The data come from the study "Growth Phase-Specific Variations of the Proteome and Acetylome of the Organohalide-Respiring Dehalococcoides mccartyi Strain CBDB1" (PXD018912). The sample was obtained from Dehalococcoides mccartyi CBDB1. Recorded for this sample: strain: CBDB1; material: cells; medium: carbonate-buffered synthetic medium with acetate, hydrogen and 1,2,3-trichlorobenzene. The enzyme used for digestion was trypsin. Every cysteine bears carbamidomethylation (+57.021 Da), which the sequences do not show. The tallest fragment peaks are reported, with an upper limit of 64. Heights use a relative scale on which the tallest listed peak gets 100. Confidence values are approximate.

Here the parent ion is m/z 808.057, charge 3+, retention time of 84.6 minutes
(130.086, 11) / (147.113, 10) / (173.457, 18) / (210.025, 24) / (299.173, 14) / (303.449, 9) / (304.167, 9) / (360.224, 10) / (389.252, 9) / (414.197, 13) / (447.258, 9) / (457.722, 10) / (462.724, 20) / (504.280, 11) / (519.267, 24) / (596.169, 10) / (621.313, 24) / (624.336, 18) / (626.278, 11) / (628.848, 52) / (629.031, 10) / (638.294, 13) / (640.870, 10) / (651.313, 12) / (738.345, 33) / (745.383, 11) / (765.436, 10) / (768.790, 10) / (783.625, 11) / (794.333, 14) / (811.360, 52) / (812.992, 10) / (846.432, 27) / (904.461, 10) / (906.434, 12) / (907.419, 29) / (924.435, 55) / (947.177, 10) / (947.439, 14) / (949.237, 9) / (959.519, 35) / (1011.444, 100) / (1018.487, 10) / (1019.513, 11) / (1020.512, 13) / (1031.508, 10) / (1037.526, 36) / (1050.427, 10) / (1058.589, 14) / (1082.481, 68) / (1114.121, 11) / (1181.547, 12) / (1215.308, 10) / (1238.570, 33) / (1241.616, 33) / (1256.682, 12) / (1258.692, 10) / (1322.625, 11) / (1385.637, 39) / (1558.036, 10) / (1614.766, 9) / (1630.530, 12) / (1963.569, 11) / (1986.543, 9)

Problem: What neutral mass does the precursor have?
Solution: First m/z − 1.00728, then × 3: 2421.149 Da.

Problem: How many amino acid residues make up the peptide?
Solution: The peptide is 24 residues long.

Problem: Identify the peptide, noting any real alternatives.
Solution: QAVDPDANIIFGVASDASM(ox)GSNVK
ID confidence: 99%

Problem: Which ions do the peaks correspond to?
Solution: 130.086 is y1-NH3, 147.113 is y1, 299.173 is b3, 304.167 is int. FGV, 360.224 is y3, 414.197 is b4, 447.258 is y4, 504.280 is y5, 624.336 is int. PDANII, 626.278 is b6, 651.313 is y6, 738.345 is y7, 745.383 is y8-CH4SO, 794.333 is b8-NH3, 811.360 is b8, 906.434 is b9-H2O, 907.419 is b9-NH3, 924.435 is b9, 947.439 is y10-CH4SO, 1011.444 is y10, 1019.513 is b10-H2O, 1020.512 is b10-H2O 13C, 1037.526 is b10, 1082.481 is y11, 1181.547 is y12, 1238.570 is y13, 1241.616 is b12, 1385.637 is y14